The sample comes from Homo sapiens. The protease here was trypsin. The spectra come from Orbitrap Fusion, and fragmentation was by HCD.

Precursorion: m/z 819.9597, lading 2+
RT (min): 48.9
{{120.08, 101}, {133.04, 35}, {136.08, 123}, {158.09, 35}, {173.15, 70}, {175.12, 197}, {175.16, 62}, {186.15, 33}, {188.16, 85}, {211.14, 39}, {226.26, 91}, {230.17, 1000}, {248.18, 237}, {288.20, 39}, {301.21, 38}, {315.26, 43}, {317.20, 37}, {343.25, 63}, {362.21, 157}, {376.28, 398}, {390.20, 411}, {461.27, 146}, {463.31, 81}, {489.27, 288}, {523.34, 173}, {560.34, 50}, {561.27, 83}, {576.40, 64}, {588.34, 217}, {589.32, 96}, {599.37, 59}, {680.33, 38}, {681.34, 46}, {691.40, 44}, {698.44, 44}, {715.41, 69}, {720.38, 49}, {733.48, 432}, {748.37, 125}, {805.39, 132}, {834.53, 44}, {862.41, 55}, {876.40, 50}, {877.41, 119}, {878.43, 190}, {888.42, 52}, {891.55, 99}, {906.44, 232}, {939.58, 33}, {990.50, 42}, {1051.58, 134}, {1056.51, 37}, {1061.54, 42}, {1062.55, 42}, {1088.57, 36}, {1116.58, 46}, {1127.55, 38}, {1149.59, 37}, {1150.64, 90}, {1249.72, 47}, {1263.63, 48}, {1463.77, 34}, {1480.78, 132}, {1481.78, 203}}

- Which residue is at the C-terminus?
  Lysine (K).

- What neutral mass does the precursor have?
  1637.905 Da, i.e. (m/z − 1.00728) × 2.

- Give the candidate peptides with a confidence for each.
  [TMT6plex]-C[Carbamidomethyl]VVC[Carbamidomethyl]GTPLFK[TMT6plex]
Certainty: almost certain, 99%

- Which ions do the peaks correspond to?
  120.08 is imm. F | 133.04 is imm. C(cam) | 211.14 is int. PL | 230.17 is intact tag | 362.21 is a1 | 376.28 is y1 | 390.20 is b1 | 461.27 is a2 | 489.27 is b2 | 523.34 is y2 | 560.34 is a3 | 588.34 is b3 | 720.38 is a4 | 733.48 is y4 | 748.37 is b4 | 805.39 is b5 | 834.53 is y5 | 888.42 is b6-H2O | 891.55 is y6 | 906.44 is b6 | 1051.58 is y7 | 1088.57 is a8 | 1116.58 is b8 | 1150.64 is y8 | 1249.72 is y9 | 1263.63 is b9

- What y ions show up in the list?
  y1, y2, y4, y5, y6, y7, y8 and y9.

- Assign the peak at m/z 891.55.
  Ion y6 is the peak at m/z 891.55: the last 6 residues (GTPLFK), charge 1+.

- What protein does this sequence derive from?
  Methionine-R-sulfoxide reductase B3 (MSRB3, Q8IXL7), residues 86 to 95.